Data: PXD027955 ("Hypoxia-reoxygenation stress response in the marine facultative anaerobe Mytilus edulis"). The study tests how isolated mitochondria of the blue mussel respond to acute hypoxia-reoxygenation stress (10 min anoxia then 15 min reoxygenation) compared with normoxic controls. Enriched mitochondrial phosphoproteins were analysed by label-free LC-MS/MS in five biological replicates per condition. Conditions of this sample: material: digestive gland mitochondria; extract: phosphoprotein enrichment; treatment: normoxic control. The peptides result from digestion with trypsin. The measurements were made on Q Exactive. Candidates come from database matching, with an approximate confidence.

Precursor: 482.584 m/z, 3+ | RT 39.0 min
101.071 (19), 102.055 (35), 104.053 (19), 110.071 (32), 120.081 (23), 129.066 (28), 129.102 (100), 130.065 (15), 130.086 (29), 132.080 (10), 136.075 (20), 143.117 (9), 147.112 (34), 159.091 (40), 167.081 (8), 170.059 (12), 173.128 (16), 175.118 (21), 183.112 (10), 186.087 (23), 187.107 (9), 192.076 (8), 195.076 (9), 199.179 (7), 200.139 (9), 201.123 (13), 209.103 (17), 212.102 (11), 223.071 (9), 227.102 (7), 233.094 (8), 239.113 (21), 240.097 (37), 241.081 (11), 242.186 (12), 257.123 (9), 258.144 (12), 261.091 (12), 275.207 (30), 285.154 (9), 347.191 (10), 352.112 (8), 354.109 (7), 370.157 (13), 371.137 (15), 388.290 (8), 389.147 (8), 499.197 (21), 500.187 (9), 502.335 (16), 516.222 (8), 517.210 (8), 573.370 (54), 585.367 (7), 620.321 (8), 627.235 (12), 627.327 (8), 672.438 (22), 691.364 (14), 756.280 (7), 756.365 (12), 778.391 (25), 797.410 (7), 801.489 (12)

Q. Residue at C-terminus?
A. K, lysine.

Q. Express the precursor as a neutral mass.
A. Computed: 1444.730 Da. Method: (m/z − 1.00728) × 3.

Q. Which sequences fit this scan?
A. QQMEQEVANIKK
Certainty: high, 99%

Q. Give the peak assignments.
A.
mz,ion
101.071,a1
102.055,imm(E)
104.053,imm(M)
129.102,y1-H2O
130.086,y1-NH3
147.112,y1
239.113,b2-H2O
240.097,b2-NH3
257.123,b2
275.207,y2
285.154,internal-VAN
370.157,b3-H2O
371.137,b3-NH3
388.290,y3
389.147,internal-QME
499.197,b4-H2O
502.335,y4
517.210,b4
573.370,y5
672.438,y6
801.489,y7

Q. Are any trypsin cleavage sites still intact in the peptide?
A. Missed sites: 1, after K11.